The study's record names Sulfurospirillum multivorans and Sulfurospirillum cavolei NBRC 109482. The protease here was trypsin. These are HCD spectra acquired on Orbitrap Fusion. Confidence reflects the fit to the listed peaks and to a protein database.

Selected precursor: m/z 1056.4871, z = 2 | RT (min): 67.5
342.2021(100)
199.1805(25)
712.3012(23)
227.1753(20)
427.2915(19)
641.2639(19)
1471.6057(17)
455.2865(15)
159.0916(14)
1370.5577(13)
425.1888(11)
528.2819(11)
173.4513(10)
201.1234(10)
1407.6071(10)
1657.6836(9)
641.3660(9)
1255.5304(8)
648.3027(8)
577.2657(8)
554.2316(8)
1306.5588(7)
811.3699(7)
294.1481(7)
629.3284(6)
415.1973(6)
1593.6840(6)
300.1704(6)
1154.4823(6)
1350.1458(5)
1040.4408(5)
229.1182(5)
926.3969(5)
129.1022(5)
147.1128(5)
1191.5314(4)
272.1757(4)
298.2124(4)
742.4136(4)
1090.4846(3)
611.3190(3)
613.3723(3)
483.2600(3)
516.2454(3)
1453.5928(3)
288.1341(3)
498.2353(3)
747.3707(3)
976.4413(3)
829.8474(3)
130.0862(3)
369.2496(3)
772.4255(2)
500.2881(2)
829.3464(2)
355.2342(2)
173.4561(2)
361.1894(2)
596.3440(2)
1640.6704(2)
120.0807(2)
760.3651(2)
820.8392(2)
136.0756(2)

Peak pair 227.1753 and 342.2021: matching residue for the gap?
A residue mass of 115.0269, that of aspartate (D), matches the observed gap of 115.0268.

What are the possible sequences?
1. IIDIWTDTNNDVASEMM[+15.9949]K (fairly confident)

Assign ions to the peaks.
  147.1128 y(1)
  294.1481 y(2)
  425.1888 y(3)
  554.2316 y(4)
  641.2639 y(5)
  712.3012 y(6)
  811.3699 y(7)
  926.3969 y(8)
  1040.4408 y(9)
  1154.4823 y(10)
  1255.5304 y(11)
  1370.5577 y(12)
  1471.6057 y(13)
  1657.6836 y(14)
  829.3464 y(14)^2+
  227.1753 b(2)
  342.2021 b(3)
  455.2865 b(4)
  641.3660 b(5)
  742.4136 b(6)
  129.1022 y(1)-H2O
  130.0862 y(1)-NH3
  361.1894 y(3)-CH4SO
  577.2657 y(5)-CH4SO
  648.3027 y(6)-CH4SO
  747.3707 y(7)-CH4SO
  976.4413 y(9)-CH4SO
  1090.4846 y(10)-CH4SO
  1191.5314 y(11)-CH4SO
  1306.5588 y(12)-CH4SO
  1407.6071 y(13)-CH4SO
  1453.5928 y(13)-H2O
  1593.6840 y(14)-CH4SO
  1640.6704 y(14)-NH3
  820.8392 y(14)-NH3^2+
  199.1805 a(2)
  427.2915 a(4)
  613.3723 a(5)
  201.1234 internal-ID-CO
  229.1182 internal-ID
  272.1757 internal-IW-CO
  288.1341 internal-WT
  300.1704 internal-IW
  415.1973 internal-DIW
  516.2454 internal-DIWT
  528.2819 internal-IDIW
  159.0916 immonium W
  829.8474 y(14)^2+ 13C